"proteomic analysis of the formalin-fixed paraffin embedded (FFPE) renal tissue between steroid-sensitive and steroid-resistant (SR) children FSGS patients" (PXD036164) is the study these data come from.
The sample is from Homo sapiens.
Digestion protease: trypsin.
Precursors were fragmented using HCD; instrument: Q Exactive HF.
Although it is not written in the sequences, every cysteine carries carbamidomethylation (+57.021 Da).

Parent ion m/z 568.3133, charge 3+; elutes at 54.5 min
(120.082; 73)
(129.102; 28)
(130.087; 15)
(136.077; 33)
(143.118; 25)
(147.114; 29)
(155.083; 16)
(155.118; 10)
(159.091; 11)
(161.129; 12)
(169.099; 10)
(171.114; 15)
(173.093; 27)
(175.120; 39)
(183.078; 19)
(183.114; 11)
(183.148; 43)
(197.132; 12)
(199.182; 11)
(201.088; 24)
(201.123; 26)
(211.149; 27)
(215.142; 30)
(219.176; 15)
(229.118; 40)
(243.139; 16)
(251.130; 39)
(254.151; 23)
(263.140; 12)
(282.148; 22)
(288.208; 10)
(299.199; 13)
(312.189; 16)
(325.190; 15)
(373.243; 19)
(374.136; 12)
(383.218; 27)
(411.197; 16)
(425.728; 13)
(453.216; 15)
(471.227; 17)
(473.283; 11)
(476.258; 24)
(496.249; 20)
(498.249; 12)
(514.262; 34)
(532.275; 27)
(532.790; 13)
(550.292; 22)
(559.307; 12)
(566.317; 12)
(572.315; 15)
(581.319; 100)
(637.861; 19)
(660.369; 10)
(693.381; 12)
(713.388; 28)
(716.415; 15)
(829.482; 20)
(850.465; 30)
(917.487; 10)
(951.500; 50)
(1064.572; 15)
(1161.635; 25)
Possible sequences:
1. EAVELPLTHFE[+14.0157]LYK | 0.85
2. another sequence or form | 0.15
Modified residues: methylation on E11
Formula: C81H123N17O23
Calculated mass: 1701.8978 Da
Share of listed intensity explained: 52%
Cleavages seen: 9 of 13
Organism: Homo sapiens
Order not fixed by the main ion series: E1-A2, V3-E4, E11-Y13
Assigned peaks:
147.114 y1
566.317 y4
713.388 y5
425.728 y6²⁺
951.500 y7
476.258 y7²⁺
1064.572 y8
532.790 y8²⁺
1161.635 y9
581.319 y9²⁺
637.861 y10²⁺
201.088 b2
129.102 y1-H2O
130.087 y1-NH3
572.315 y9-H2O²⁺
693.381 y11-H2O²⁺
183.078 b2-H2O
282.148 b3-H2O
173.093 a2
143.118 internal-AV-CO
171.114 internal-AV
201.123 internal-VE-CO
215.142 internal-LT
229.118 internal-VE
120.082 immonium F
136.077 immonium Y